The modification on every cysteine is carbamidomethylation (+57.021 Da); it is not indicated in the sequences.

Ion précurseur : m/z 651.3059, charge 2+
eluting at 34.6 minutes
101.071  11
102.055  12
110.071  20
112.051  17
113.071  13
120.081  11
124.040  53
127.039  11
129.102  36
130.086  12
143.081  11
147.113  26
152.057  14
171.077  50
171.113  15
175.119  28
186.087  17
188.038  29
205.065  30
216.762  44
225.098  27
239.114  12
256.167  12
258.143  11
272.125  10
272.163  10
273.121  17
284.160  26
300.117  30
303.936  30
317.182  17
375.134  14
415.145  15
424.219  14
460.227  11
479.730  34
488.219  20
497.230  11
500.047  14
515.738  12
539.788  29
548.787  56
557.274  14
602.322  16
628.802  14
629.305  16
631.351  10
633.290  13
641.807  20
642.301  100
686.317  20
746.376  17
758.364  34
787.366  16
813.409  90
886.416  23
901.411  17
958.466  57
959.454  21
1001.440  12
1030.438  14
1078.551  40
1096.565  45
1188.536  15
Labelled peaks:
175.12  y1 +R
631.35  y7
746.38  y8 +D
958.47  y10 +PD
479.73  y10(2+)
186.09  b2 +QG
273.12  b3 +S
101.07  a1
642.30  precursor-H2O(2+)
Interpretation: QGSAPDDSGAGLAR
Probability: 90%
Not ruled out: nothing close
PTMs: none
Elemental formula: C51H84N18O22
Precursor error: -2.7 ppm
Intensity explained: 19%
Bonds covered: 6 of 13
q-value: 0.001
Organism: Mus musculus
Neutral mass: 1300.597 Da
Order not shown by the fragments: Q1-G2, P5-D6, S8-A13

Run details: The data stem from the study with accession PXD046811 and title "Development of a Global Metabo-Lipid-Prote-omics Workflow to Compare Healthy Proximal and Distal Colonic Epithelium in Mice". Derived from Mus musculus. Sample details: genotype: wild type; health: healthy. Peptides were generated by digestion with trypsin. Setup: Q Exactive HF-X, HCD.